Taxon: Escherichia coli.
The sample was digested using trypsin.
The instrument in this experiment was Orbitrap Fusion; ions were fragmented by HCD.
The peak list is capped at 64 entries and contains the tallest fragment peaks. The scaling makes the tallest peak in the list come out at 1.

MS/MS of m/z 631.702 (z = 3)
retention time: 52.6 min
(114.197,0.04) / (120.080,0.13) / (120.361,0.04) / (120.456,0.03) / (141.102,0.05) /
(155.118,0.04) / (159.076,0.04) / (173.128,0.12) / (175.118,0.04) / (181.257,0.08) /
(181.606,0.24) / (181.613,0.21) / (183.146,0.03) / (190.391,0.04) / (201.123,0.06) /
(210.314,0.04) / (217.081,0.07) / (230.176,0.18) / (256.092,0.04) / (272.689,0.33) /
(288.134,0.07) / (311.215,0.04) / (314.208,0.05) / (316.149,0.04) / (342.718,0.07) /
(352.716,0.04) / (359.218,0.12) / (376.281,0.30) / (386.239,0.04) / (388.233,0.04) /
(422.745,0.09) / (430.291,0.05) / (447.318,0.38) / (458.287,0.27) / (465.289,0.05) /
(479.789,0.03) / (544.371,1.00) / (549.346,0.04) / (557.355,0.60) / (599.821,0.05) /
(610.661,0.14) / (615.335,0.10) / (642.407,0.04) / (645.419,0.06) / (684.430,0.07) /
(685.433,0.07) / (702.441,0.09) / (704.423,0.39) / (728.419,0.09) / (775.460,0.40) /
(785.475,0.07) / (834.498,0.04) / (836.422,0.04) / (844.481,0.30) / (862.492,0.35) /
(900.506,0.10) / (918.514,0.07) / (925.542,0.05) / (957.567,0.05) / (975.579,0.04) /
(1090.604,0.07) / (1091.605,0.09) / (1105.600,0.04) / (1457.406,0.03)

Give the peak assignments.
  120.080 Imm-F
  159.076 internal AS
  173.128 internal SI-CO
  201.123 internal SI
  272.689 y3²⁺
  314.208 y4-H2O²⁺
  342.718 y5-H2O²⁺
  359.218 b1
  376.281 y1
  430.291 a2
  447.318 y2
  458.287 b2
  544.371 y3
  557.355 b3
  645.419 y4
  684.430 y5-H2O
  702.441 y5
  704.423 b4
  775.460 b5
  785.475 y6-H2O
  834.498 a6
  844.481 b6-H2O
  862.492 b6
  900.506 y7-H2O
  918.514 y7
  957.567 b7-H2O
  975.579 b7
  1090.604 b8
  1091.605 b8 isotope

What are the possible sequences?
[+229.1629]-EVVFASIDTGTPAK[+229.1629] (high, 99%)

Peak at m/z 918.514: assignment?
The ion observed at m/z 918.514 is y7. It represents the last 7 residues (DTGTPAK), charge 1+.

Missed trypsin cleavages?
None present.

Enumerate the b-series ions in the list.
b1, b2, b3, b4, b5, b6, b7 and b8.